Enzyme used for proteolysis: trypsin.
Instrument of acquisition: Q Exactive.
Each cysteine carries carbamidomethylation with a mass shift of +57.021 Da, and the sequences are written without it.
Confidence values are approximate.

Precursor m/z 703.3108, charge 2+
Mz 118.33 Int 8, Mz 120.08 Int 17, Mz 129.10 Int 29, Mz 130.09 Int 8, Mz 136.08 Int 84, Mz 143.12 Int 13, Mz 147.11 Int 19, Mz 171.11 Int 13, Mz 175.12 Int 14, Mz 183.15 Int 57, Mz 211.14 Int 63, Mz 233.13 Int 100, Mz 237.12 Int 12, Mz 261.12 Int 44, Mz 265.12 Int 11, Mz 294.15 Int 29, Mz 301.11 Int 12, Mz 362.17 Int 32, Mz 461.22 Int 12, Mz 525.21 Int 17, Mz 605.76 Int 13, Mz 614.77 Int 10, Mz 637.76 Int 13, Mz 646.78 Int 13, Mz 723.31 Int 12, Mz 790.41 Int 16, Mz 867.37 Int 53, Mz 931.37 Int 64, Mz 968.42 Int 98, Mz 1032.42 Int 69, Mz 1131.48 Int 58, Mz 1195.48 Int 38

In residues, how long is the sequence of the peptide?
Residues: 12.

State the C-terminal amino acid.
Lysine (K).

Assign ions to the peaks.
147.11 -> y1 +K, 294.15 -> y2 +M(ox), 525.21 -> y4 +CA, 931.37 -> y8, 1032.42 -> y9 +T, 1195.48 -> y10 +Y, 646.78 -> y11++ +P, 211.14 -> b2 +LP, 129.10 -> y1-H2O, 130.09 -> y1-NH3, 461.22 -> y4-CH4SO, 867.37 -> y8-CH4SO, 968.42 -> y9-CH4SO, 1131.48 -> y10-CH4SO, 614.77 -> y11-CH4SO++, 637.76 -> y11-H2O++, 183.15 -> a2, 233.13 -> int(PY-CO), 237.12 -> int(YT-CO), 261.12 -> int(PY), 265.12 -> int(YT), 362.17 -> int(PYT), 120.08 -> imm(F), 136.08 -> imm(Y)

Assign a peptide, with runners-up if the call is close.
LPYTGSFDCAM(ox)K - 99%

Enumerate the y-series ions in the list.
y1, y2, y4, y8, y9, y10 and y11.

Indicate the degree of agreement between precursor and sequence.
A theoretical m/z of 703.3100 puts the error at +1.2 ppm.

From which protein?
Oxoglutarate/malate translocator (ACI36, A0A3Q7E7D4), residues 242 to 253.

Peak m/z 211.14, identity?
The m/z 211.14 peak is b2, meaning the first 2 residues (LP), charge 1+.